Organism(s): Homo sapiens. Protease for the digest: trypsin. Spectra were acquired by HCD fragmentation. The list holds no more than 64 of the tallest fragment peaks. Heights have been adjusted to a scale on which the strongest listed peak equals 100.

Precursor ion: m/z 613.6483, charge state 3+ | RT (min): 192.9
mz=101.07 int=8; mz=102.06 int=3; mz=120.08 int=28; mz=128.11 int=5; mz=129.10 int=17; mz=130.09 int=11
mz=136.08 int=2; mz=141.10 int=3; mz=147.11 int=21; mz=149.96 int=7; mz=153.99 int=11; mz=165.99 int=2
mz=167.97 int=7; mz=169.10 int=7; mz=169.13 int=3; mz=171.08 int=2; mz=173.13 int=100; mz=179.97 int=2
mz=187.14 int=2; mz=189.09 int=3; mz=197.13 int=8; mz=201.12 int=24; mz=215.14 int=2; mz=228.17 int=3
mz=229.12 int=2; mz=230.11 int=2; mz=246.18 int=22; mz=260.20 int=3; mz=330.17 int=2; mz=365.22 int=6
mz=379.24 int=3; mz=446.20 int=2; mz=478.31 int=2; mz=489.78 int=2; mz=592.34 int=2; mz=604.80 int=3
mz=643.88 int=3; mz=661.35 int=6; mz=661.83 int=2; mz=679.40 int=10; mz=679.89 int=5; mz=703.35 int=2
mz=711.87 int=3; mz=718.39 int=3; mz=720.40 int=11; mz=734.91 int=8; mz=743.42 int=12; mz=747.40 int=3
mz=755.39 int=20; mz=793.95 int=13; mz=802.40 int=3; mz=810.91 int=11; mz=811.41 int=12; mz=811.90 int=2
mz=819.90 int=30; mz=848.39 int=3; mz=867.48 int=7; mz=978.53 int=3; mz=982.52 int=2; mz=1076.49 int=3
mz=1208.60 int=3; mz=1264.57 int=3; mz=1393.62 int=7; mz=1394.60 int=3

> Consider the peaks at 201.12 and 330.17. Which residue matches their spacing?
Measured gap 129.05 versus residue mass 129.04: a match to glutamate (E).

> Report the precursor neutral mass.
1837.923 Da, found by subtracting 1.00728 from the m/z and multiplying the difference by 3.

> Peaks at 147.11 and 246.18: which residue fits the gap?
Subtraction gives 99.07, which matches the residue mass of valine (V) (99.07).

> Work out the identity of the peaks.
| m/z | ion |
|---|---|
| 102.06 | immonium E |
| 120.08 | immonium F |
| 129.10 | y1-H2O+ |
| 130.09 | y1-NH3+ |
| 147.11 | y1+ |
| 171.08 | int. ST-H2O |
| 173.13 | a2+ |
| 187.14 | int. TL-CO |
| 189.09 | int. ST |
| 197.13 | int. TL-H2O |
| 201.12 | b2+ |
| 215.14 | int. TL |
| 228.17 | y2-H2O+ |
| 229.12 | int. LD |
| 246.18 | y2+ |
| 330.17 | b3+ |
| 489.78 | y8++ |
| 604.80 | y10++ |
| 661.35 | y11++ |
| 703.35 | y12-NH3++ |
| 711.87 | y12++ |
| 718.39 | y6+ |
| 755.39 | y13++ |
| 810.91 | y14-H2O++ |
| 811.41 | y14-H2O++ isotope |
| 819.90 | y14++ |
| 978.53 | y8+ |
| 1208.60 | y10+ |

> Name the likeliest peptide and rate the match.
1. SIESTLDDLFRNSDVK (0.99)

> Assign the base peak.
m/z 173.13 is assigned as a2+, that is, the first 2 residues (SI), charge 1+, minus CO.